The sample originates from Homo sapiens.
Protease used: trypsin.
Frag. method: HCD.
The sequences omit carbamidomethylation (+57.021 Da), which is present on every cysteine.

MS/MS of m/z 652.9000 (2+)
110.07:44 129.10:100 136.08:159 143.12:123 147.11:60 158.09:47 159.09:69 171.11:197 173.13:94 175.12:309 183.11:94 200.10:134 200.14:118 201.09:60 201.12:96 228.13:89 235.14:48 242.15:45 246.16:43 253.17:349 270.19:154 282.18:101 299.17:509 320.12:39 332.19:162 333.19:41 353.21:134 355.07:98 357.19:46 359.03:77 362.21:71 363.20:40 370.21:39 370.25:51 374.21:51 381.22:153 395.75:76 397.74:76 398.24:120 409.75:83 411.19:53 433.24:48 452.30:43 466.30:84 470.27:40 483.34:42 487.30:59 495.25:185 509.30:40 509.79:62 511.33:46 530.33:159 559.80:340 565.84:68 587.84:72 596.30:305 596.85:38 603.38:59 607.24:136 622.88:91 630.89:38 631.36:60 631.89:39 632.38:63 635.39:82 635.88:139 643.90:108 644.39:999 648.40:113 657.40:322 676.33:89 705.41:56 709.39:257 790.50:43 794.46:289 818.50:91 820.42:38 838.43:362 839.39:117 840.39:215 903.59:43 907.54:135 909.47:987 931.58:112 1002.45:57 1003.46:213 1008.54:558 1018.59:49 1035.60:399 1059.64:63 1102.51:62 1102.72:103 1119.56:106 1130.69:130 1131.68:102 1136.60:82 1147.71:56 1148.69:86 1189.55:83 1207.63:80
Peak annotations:
  175.12 y1 +R
  246.16 y2 +A
  374.21 y3 +Q
  487.30 y4 +L
  657.40 y6 +GL
  794.46 y7 +H
  397.74 y7++
  907.54 y8 +L
  1035.60 y9 +Q
  270.19 b2 +LR
  511.33 b4 +QL
  648.40 b5 +H
  705.41 b6 +G
  353.21 b6++
  818.50 b7 +L
  409.75 b7++
  931.58 b8 +L
  466.30 b8++
  1059.64 b9 +Q
  530.33 b9++
  1130.69 b10 +A
  565.84 b10++
  158.09 y1-NH3
  357.19 y3-NH3
  470.27 y4-NH3
  1018.59 y9-NH3
  509.79 y9-NH3++
  587.84 y10-NH3++
  253.17 b2-NH3
  381.22 b3-NH3
  631.36 b5-NH3
  483.34 a4
  790.50 a7
  903.59 a8
  643.90 precursor-H2O++
  644.39 precursor-NH3++
  110.07 Imm-H
Interpretation: LRQLHGLLQAR - 99%
Modifications: none; Theoretical neutral mass: 1303.7837 Da; Error: +1.3 ppm; Source protein: Multiple inositol polyphosphate phosphatase 1 (MINPP1, Q9UNW1); Location: 102-112; Taxon: Homo sapiens; Neutral mass: 1303.785 Da; Order taken from the database: L1-R2